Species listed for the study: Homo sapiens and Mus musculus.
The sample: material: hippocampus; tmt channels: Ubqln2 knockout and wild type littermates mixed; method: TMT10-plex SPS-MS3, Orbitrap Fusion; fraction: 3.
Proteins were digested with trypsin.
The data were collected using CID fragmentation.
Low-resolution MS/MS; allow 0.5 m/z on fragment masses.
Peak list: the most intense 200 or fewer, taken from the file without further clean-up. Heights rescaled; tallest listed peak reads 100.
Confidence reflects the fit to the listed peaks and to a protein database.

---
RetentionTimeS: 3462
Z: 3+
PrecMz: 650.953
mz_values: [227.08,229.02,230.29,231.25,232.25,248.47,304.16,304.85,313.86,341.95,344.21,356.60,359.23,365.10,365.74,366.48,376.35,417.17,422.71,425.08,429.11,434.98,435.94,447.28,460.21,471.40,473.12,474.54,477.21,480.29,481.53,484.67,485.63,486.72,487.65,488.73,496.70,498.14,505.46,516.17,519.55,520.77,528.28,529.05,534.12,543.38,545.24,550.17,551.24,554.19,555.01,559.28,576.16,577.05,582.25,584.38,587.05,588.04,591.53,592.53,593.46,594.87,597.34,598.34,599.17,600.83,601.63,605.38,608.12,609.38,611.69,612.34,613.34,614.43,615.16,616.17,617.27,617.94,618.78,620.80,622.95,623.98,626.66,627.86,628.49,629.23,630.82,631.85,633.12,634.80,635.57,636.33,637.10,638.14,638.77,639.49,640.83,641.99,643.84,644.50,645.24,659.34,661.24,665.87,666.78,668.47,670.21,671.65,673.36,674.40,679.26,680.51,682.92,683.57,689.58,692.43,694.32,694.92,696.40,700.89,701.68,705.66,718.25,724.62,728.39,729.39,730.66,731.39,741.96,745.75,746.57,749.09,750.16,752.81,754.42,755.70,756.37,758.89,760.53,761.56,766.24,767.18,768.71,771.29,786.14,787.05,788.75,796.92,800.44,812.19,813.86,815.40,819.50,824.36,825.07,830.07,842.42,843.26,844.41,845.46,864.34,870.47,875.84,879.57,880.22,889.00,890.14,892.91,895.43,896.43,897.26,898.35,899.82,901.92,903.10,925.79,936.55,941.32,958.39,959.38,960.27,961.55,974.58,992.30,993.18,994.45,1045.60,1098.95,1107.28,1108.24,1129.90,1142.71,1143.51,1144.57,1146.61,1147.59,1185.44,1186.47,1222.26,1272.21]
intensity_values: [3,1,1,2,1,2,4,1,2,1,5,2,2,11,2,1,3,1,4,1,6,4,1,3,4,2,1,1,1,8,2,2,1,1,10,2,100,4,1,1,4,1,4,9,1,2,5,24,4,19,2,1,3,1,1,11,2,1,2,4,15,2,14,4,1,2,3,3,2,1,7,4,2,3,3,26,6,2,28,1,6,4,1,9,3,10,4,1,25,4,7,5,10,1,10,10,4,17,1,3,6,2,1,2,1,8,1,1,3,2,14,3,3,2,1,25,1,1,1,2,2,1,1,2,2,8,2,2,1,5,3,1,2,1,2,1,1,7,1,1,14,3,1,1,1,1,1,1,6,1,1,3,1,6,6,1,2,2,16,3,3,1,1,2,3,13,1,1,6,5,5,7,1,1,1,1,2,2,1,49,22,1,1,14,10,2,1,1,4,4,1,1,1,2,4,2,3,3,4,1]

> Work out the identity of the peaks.
m/z 304.16: y(2) +ER
m/z 550.17: y(4) +DM
m/z 679.26: y(5) +E
m/z 766.24: y(6) +S
m/z 895.43: y(7) +E
m/z 992.30: y(8) +P
m/z 496.70: y(8)++
m/z 1107.28: y(9) +D
m/z 554.19: y(9)++
m/z 611.69: y(10)++ +D
m/z 616.17: b(4)
m/z 729.39: b(5) +L
m/z 365.10: b(5)++
m/z 844.41: b(6) +D
m/z 959.38: b(7) +D
m/z 480.29: b(7)++
m/z 529.05: b(8)++ +P
m/z 1185.44: b(9) +E
m/z 593.46: b(9)++
m/z 637.10: b(10)++ +S
m/z 889.00: b(14)++
m/z 487.65: y(8)-H2O++
m/z 584.38: b(9)-H2O++
m/z 627.86: b(10)-H2O++
m/z 692.43: b(11)-H2O++
m/z 551.24: y(4) 13C
m/z 617.27: b(4) 13C
m/z 767.18: y(6) 13C
m/z 845.46: b(6) 13C
m/z 960.27: b(7) 13C
m/z 993.18: y(8) 13C
m/z 1186.47: b(9) 13C

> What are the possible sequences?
{"(tmt)-ADAELDDPESEDMER": 0.99}